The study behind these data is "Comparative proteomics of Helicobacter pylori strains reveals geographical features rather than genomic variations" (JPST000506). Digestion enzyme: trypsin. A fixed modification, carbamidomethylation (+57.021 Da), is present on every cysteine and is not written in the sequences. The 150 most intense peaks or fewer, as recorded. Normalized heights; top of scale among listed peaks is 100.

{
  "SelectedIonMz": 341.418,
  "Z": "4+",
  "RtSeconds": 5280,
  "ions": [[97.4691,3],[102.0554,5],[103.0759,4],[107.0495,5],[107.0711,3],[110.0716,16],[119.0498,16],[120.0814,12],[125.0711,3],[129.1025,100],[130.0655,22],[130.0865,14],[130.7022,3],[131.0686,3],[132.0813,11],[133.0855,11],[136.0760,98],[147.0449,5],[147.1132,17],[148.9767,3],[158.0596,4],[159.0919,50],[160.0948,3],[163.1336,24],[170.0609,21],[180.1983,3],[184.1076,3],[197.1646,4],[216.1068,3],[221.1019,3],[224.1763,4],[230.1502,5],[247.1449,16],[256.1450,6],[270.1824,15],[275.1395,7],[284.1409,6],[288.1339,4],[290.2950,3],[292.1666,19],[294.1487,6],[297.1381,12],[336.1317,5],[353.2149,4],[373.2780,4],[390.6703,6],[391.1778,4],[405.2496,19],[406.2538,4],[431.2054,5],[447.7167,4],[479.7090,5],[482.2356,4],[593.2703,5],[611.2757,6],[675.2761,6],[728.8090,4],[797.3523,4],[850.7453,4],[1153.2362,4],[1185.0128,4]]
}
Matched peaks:
  147.11 y(1) +K
  294.15 y(2) +M(ox)
  431.21 y(3) +H
  216.11 y(3)^2+
  675.28 y(5) +ED
  479.71 y(7)^2+ +PW
  292.17 b(2) +YK
  405.25 b(3) +L
  129.10 y(1)-H2O
  130.09 y(1)-NH3
  230.15 y(2)-CH4SO
  184.11 y(3)-CH4SO^2+
  482.24 y(4)-CH4SO
  611.28 y(5)-CH4SO
  275.14 b(2)-NH3
  102.06 Imm-E
  110.07 Imm-H
  136.08 Imm-Y
  159.09 Imm-W
  160.09 Imm-W M+1
  406.25 b(3) M+1
Peptide matches:
1. YKLPWEDHM(ox)K: 0.99
Modified residues: oxidation on M9; Calculated mass: 1361.6438 Da; Explained intensity: 58%; Backbone bonds with an ion: 6 of 9; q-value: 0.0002; From protein: Formamidase (amiF, O25836); Location: 307-316; Organism: Helicobacter pylori; Order not shown by the fragments: Y1-K2, P4-W5, E6-D7